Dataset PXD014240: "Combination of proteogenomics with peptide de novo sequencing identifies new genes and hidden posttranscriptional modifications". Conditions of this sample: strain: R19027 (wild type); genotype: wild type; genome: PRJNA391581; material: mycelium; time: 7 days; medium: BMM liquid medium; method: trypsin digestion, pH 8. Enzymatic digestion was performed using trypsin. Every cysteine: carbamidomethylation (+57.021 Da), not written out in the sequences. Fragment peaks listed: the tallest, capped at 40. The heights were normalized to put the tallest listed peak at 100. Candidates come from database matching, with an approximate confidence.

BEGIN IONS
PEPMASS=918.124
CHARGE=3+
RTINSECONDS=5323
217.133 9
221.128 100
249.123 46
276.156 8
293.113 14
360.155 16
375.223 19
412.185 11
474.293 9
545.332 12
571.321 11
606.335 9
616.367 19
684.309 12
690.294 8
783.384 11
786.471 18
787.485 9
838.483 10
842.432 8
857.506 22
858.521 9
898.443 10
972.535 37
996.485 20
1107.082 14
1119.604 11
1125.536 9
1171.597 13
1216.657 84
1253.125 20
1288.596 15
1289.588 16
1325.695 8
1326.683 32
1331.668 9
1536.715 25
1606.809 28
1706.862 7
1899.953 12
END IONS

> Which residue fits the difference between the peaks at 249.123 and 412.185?
The distance between the peaks is 163.062, which fits the residue mass of tyrosine (Y), 163.063.

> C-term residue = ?
Residue: lysine (K).

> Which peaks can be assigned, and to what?
221.128 = a2+, 249.123 = b2+, 276.156 = y2+, 293.113 = int YE, 360.155 = int DPF, 375.223 = y3+, 412.185 = b3+, 474.293 = y4+, 545.332 = y5+, 616.367 = y6+, 786.471 = y8+, 857.506 = y9+, 972.535 = y10+, 1119.604 = y11+, 1216.657 = y12+, 1331.668 = y13+, 1536.715 = b15+, 1606.809 = y16+, 1899.953 = y19+

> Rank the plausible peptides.
TFYEGGVVGHVGFADPFDAGLAAVVEK (near certain)

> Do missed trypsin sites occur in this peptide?
Missed sites: 0.

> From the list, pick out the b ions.
b2, b3 and b15.

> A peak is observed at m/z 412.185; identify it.
m/z 412.185 is labelled b3+, which refers to the first 3 residues (TFY), charge 1+.